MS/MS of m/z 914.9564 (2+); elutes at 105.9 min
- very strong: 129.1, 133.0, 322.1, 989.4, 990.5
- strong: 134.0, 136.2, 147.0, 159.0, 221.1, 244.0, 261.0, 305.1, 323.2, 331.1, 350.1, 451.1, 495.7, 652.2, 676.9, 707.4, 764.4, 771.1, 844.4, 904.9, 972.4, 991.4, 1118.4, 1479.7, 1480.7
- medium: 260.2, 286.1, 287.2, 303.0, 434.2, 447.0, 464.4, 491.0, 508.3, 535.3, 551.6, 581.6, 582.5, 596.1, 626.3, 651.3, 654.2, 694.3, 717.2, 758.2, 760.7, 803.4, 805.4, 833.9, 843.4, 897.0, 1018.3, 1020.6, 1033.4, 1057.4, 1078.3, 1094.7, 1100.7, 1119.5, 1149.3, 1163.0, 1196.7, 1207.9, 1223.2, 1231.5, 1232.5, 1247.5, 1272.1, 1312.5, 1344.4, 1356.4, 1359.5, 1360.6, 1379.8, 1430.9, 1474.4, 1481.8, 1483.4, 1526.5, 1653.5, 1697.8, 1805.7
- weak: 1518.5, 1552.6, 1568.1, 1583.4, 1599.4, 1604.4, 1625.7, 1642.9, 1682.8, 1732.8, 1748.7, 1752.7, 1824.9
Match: WYTFLEPQLGFWNK [0.99]
Modified residues: none
Molecular formula: C92H121N19O21
Precursor mass error: -0.1 ppm
Bond coverage: 11 of 13
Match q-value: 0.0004
Order taken from the database: P7-Q8, G10-F11
Assignments: y1 147.0; y2 261.0; y3 447.0; y5 651.3; y6 764.4; y8 989.4; y9 1118.4; y10 1231.5; y12 1479.7; y13 1642.9; b2 350.1; b3 451.1; b13 1682.8; y1-H2O 129.1; y2-NH3 244.0; y8-NH3 972.4; y13-NH3 1625.7; a2 322.1; Y immonium 136.2; y9 iso1 1119.5; y10 iso1 1232.5; y12 iso1 1480.7

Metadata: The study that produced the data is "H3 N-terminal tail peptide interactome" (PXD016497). The analysed material came from Xenopus laevis. Sample conditions: material: egg extract; extract: biotinylated H3.3 N-terminal tail peptide pull-down, streptavidin beads. Cleavage enzyme: trypsin. Note that the data were acquired on Orbitrap Fusion with HCD fragmentation. Fragment m/z values are accurate only to about 0.5.